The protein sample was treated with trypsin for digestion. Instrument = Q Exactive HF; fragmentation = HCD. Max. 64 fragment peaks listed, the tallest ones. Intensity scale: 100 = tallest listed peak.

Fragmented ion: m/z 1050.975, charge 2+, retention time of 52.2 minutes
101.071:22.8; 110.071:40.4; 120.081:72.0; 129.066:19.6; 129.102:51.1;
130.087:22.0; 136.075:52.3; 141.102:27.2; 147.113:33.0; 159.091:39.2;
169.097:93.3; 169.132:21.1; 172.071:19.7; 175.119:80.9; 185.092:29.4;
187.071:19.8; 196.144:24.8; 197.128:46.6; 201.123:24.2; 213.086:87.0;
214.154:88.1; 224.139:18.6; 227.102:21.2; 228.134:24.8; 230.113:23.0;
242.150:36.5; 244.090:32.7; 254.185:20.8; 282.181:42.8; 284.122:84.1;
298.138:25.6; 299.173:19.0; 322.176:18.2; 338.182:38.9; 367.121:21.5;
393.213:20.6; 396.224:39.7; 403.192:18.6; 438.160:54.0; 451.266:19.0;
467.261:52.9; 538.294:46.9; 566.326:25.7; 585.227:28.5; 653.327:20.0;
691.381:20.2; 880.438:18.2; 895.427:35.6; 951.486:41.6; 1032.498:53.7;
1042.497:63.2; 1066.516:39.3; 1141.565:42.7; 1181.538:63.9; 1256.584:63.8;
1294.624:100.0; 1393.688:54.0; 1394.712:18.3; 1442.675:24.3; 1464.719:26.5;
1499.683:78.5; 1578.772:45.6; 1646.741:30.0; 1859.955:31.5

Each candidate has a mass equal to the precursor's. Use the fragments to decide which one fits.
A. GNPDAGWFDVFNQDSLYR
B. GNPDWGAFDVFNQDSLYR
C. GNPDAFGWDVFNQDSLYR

The answer is GNPDAFGWDVFNQDSLYR, option C.

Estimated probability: 99%
Peak assignments: y1+ = 175.12, y2+ = 338.18, y3+ = 451.27, y4+ = 538.29, y5+ = 653.33, y7+ = 895.43, y8+ = 1042.50, y9+ = 1141.57, y10+ = 1256.58, y11+ = 1442.68, y12+ = 1499.68, y13+ = 1646.74, b2+ = 172.07, b4-NH3+ = 367.12, b5-NH3+ = 438.16, b6-NH3+ = 585.23, internal PDA = 284.12, immonium Q = 101.07, immonium F = 120.08, immonium Y = 136.08, immonium W = 159.09